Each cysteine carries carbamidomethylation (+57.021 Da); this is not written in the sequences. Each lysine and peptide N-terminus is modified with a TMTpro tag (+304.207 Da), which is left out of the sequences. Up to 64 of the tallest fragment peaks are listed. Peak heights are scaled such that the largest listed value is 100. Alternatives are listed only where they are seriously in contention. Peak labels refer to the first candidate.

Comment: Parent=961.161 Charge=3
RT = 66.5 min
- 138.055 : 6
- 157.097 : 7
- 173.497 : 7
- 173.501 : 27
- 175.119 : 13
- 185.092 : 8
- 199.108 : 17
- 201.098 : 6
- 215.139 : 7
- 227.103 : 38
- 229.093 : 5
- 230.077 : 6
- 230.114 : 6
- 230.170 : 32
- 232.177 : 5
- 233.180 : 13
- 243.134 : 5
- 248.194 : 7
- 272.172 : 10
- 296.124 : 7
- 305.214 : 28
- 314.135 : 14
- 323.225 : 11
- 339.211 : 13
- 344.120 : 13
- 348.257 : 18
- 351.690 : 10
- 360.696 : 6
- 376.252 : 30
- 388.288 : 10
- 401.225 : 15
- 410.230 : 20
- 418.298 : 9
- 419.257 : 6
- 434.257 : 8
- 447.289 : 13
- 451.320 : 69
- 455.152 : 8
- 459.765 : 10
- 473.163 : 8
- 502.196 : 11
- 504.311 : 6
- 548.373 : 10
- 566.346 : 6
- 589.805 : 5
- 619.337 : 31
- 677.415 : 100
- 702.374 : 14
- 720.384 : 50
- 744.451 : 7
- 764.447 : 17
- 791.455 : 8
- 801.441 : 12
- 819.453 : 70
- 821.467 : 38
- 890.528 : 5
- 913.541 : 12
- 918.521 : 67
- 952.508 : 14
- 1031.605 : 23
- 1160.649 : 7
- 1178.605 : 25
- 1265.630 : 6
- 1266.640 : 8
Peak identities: y1 (451.320), y3 (677.415), y3^2 (339.211), y4 (764.447), y5 (821.467), y6 (952.508), y8 (1178.605), y8^2 (589.805), y9 (1265.630), b1 (376.252), b2 (447.289), b3 (504.311), b4 (619.337), b5 (720.384), b6 (819.453), b7 (918.521), b8 (1031.605), b9 (1160.649), b5-H2O (702.374), b6-H2O (801.441), a1 (348.257), a6 (791.455), a7 (890.528), internal SP-CO (157.097), internal SP (185.092), internal PE-CO (199.108), internal NN-CO (201.098), internal IE-CO (215.139), internal PE (227.103), internal NN (229.093), internal ND (230.077), internal IE (243.134), internal SPE-H2O (296.124), internal SPE (314.135), internal NND (344.120), internal ENND (473.163), internal PEMGS (502.196), tag ion (305.214), y9 M+1 (1266.640)
Top hit: AAGDTVVIENNDISPEMGSPEK (confidence 99%)
Explained intensity: 75%
Bonds covered: 16 of 21
Taxon: Rattus norvegicus
Stretches of unproven order: N10-I13, P15-E16, P20-E21

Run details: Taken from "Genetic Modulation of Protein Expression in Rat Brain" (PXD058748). Origin (species): Rattus norvegicus. Experimental condition: material: whole brain. The protease used was trypsin. The spectra come from Orbitrap Fusion, and fragmentation was by HCD.